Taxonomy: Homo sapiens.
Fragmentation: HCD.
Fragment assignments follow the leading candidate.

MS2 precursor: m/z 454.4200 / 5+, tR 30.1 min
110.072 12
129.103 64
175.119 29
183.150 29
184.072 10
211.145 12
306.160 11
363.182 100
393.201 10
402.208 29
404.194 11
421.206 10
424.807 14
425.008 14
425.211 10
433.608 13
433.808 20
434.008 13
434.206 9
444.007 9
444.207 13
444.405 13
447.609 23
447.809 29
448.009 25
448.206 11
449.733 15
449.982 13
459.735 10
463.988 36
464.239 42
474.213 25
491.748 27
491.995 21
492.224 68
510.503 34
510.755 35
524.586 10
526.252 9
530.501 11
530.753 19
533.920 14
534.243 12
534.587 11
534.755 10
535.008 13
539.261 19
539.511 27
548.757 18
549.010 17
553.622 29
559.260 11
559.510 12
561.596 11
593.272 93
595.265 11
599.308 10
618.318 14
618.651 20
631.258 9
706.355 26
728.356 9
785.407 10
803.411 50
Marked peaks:
175.119 → y1+
306.160 → y2+
363.182 → y3+
492.224 → y4+
593.272 → y5+
706.355 → y6+
803.411 → y7+
402.208 → y7++
553.622 → y15+++
599.308 → y16+++
618.318 → y17+++
474.213 → y4-H2O+
393.201 → y7-H2O++
404.194 → int. SGMK
110.072 → immonium H
618.651 → y17+++ iso1
Best hit: NDGEGHARPQSGMKPLTEGMR (confidence 0.99)
Chemical formula: C91H150N32O32S2
Calculated mass: 2267.0535 Da
Error: +4.4 ppm
Intensity explained: 39%
Taxon: Homo sapiens
Neutral mass: 2267.064 Da